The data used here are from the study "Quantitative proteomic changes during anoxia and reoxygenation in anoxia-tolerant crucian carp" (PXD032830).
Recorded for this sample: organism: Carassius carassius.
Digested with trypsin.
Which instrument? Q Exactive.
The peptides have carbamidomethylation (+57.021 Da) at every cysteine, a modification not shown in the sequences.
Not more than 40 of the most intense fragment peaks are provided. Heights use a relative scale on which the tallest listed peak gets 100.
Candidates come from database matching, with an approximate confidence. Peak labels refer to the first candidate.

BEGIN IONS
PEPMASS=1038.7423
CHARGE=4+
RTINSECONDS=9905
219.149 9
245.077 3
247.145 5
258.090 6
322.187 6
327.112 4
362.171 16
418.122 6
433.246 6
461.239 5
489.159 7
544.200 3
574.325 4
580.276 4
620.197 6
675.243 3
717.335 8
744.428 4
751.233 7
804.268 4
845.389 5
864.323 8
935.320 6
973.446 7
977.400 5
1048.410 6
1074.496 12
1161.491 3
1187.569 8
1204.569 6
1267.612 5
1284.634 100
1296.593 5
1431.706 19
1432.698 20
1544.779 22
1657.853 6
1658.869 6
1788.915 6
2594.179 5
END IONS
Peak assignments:
a2	219.149
internal ED	245.077
b2	247.145
internal PC	258.090
y2	322.187
b3	362.171
internal PCC	418.122
a4	433.246
b4	461.239
internal PCCA	489.159
b5	574.325
y4	580.276
internal PCCAM	620.197
y5	717.335
b7	744.428
y6	845.389
y7	973.446
y8	1074.496
y9	1187.569
b11	1204.569
y10-17	1267.612
y10	1284.634
y21(2+)	1296.593
y11	1431.706
y11+i	1432.698
y12	1544.779
b16	1657.853
b16+i	1658.869
y14	1788.915
Best hit: FVDVLGLEDESLSGVPSPCCAMMLLFPLTQQHEEFR
Assignment confidence: 0.99
Molecular formula: C183H283N45O57S4
Monoisotopic mass: 4150.9512 Da
Precursor error: -2.7 ppm
Explained intensity: 85%
Bonds covered: 19 of 35
Neutral mass: 4150.940 Da
Order taken from the database: F1-V2, G6-L7, E8-S11, L12-V15, S17-M22, M23-L24, F35-R36